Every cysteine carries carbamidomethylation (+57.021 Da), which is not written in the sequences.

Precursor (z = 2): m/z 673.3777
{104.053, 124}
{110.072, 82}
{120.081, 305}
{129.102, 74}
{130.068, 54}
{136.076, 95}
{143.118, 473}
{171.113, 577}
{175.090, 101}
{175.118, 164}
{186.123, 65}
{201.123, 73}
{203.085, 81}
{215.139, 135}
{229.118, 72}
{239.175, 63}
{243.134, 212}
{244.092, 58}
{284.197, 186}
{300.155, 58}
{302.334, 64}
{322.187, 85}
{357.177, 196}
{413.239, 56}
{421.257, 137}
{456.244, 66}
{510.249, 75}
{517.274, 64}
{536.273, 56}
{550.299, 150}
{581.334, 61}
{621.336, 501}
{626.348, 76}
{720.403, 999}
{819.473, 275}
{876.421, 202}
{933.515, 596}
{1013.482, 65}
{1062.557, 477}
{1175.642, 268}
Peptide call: AVLENVVAEVFR
Confidence: high, 99%
Modified residues: none
Calculated monoisotopic mass: 1344.7402 Da
Error: +0.5 ppm
Explained intensity: 82%
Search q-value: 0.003
Precursor neutral mass: 1344.741 Da
Termini: one end was not made by the enzyme
Stretches of unproven order: A1-V2
Fragment assignments: 120.08: imm(F), 143.12: a2, 171.11: b2, 175.12: y1, 201.12: internal EV-CO, 215.14: internal LE-CO, 229.12: internal EV, 243.13: internal LE, 244.09: internal EN, 284.20: b3, 300.16: internal VAE, 322.19: y2, 357.18: internal LEN, 413.24: b4, 421.26: y3, 456.24: internal VLEN, 550.30: y4, 621.34: y5, 626.35: b6, 720.40: y6, 819.47: y7, 933.52: y8, 1062.56: y9, 1175.64: y10

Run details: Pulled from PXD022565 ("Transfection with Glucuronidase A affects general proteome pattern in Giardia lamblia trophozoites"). Taxonomy: Giardia duodenalis assemblage B. The study tests how stable transfection with a plasmid expressing a foreign gene (E. coli glucuronidase A, GusA, with a puromycin resistance marker) changes the whole proteome of Giardia lamblia WBC6 trophozoites. Untransfected and GusA-transfected trophozoites were compared by label-free shotgun proteomics with three biological replicates each and three repeat injections. The sample: strain: WBC6; material: trophozoites; genotype: wild type (untransfected); medium: modified TYI-S-33. The proteins had been digested by trypsin. Peptides were fragmented with HCD and the spectra were recorded on Q Exactive HF.